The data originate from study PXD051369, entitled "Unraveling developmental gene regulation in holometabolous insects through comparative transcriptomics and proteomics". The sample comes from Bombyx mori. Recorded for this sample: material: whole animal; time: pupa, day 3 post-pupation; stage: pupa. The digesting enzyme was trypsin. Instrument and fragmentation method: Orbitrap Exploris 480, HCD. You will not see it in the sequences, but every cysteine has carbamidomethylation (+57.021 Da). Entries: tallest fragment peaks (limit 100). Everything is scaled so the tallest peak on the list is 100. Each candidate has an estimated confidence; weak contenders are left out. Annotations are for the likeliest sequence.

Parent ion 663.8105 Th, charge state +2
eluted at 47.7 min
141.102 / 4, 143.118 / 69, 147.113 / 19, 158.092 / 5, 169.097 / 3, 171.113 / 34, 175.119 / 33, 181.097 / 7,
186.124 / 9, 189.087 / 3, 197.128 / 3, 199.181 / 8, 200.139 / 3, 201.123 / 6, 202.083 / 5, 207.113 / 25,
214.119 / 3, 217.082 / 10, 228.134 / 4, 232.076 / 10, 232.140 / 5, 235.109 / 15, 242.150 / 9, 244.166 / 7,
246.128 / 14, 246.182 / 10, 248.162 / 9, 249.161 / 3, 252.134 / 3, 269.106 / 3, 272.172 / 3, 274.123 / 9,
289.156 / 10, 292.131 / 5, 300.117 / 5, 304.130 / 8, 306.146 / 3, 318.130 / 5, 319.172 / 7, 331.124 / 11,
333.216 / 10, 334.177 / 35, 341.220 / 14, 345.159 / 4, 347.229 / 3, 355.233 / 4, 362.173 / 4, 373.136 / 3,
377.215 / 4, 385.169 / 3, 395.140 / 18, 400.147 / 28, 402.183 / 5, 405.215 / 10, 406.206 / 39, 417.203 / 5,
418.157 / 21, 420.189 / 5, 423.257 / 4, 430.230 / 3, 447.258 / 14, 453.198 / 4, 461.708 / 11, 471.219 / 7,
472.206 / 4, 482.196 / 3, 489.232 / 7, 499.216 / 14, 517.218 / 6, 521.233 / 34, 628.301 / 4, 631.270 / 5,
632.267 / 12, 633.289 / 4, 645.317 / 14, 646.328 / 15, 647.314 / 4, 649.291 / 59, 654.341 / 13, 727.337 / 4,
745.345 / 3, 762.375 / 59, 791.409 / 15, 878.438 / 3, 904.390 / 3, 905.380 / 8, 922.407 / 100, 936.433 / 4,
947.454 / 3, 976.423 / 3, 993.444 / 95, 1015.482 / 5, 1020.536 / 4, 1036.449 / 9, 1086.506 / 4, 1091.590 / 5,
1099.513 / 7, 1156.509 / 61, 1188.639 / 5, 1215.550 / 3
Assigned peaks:
175.12 y(1)
232.14 y(2)
319.17 y(3)
406.21 y(4)
521.23 y(5)
649.29 y(6)
762.38 y(7)
922.41 y(8)
461.71 y(8)++
993.44 y(9)
1156.51 y(10)
171.11 b(2)
334.18 b(3)
405.22 b(4)
158.09 y(1)-NH3
632.27 y(6)-NH3
745.35 y(7)-NH3
905.38 y(8)-NH3
453.20 y(8)-NH3++
976.42 y(9)-NH3
904.39 b(8)-NH3
143.12 a(2)
207.11 internal-YA-CO
232.08 internal-AC
235.11 internal-YA
242.15 internal-LQ
246.13 internal-CL-CO
274.12 internal-CL
331.12 internal-QDS
345.16 internal-ACL
395.14 internal-YAC
402.18 internal-CLQ
418.16 internal-QDSS
Candidates, best first:
- AVYACLQDSSGR (99%)
Modifications: only the fixed ones
Theoretical neutral mass: 1325.6034 Da
Bonds covered: 10 of 11
From protein: B3/B4 tRNA-binding domain-containing protein (A0A8R1WIQ6)
Position in protein: 413-424
Protein's organism: Bombyx mori
Measured neutral mass: 1325.606 Da